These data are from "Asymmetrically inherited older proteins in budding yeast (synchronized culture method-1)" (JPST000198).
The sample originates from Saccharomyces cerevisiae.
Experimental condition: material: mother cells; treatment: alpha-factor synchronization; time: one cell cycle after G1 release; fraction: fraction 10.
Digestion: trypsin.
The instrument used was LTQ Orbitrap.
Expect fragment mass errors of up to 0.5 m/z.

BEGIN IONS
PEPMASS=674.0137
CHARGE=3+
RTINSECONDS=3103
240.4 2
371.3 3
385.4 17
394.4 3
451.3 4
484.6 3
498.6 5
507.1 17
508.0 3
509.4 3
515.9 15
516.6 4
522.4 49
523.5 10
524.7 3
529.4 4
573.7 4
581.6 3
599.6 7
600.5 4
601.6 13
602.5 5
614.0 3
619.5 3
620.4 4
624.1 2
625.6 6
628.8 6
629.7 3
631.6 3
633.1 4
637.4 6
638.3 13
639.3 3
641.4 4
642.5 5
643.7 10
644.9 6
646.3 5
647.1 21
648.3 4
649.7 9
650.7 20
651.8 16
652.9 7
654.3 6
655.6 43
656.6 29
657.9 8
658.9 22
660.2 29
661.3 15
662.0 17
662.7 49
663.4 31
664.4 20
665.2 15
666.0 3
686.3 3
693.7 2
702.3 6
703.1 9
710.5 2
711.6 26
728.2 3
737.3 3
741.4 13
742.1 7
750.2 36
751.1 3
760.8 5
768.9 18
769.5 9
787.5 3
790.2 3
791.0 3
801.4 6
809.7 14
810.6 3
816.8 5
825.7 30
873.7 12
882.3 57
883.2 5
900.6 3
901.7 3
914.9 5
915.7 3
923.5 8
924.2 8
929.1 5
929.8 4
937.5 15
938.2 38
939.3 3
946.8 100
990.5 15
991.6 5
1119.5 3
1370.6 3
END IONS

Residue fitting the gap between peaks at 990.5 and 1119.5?
Subtraction gives 129.0, which matches the residue mass of glutamate (E) (129.0).

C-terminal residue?
Arginine [R].

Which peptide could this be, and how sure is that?
KEILDEFDENHKHPIR (confident)

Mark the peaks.
371.3 [b3], 385.4 [y3], 484.6 [b4], 507.1 [y8-H2O^2 or y12-H2O^3], 515.9 [y8^2], 522.4 [y4], 523.5 [y4+i], 599.6 [b5], 647.1 [y10^2], 650.7 [y5], 710.5 [b6-H2O], 711.6 [y11^2], 750.2 [b12^2], 768.9 [y12^2], 787.5 [y6], 809.7 [b13-H2O^2], 825.7 [y13^2], 882.3 [y14^2], 901.7 [y7], 923.5 [b15^2], 937.5 [y15-H2O^2], 946.8 [y15^2], 990.5 [b8], 991.6 [b8+i], 1119.5 [b9], 1370.6 [b11]